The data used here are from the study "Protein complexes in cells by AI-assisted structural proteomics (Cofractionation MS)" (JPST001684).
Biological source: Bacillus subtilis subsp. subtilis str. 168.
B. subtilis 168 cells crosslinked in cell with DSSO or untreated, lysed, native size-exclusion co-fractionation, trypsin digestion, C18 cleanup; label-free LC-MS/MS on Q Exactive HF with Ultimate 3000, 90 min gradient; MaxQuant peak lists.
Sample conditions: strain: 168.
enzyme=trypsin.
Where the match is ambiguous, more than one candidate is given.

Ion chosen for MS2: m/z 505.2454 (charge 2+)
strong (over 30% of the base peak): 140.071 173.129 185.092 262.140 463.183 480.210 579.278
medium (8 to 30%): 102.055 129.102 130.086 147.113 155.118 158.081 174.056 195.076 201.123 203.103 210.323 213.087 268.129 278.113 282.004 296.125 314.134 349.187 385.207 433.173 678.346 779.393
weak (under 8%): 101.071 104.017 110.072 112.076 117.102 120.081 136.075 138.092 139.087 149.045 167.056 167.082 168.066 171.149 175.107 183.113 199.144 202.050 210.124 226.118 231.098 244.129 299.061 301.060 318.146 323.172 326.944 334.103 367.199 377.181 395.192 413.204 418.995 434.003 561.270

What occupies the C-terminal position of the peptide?
Residue: lysine (K).

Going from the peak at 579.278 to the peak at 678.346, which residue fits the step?
The separation is 99.068, consistent with valine (V) at residue mass 99.068.

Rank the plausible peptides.
ETTVVW[Dioxidation]DK, highly likely, 90%

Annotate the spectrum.
102.055 a1 | 129.102 y1-18 | 130.086 y1-17 | 147.113 y1 | 171.149 internal VV-28 | 173.129 internal TV-28 | 183.113 internal TV-18 | 199.144 internal VV | 201.123 internal TV | 203.103 a2 | 213.087 b2-18 | 231.098 b2 | 244.129 y2-18 | 262.140 y2 | 314.134 b3-18 | 318.146 internal VW[Dioxidation] | 334.103 internal W[Dioxidation]D | 413.204 b4-18 | 433.173 internal VW[Dioxidation]D | 463.183 y3-17 | 480.210 y3 | 561.270 y4-18 | 579.278 y4 | 678.346 y5 | 779.393 y6

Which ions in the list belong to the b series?
b2.

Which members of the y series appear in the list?
y1, y2, y3, y4, y5 and y6.

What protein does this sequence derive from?
Glycerol kinase (glpK, P18157), residues 83 to 90.

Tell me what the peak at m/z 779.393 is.
Peak at m/z 779.393, assigned y6: the last 6 residues (TVVWDK), charge 1+.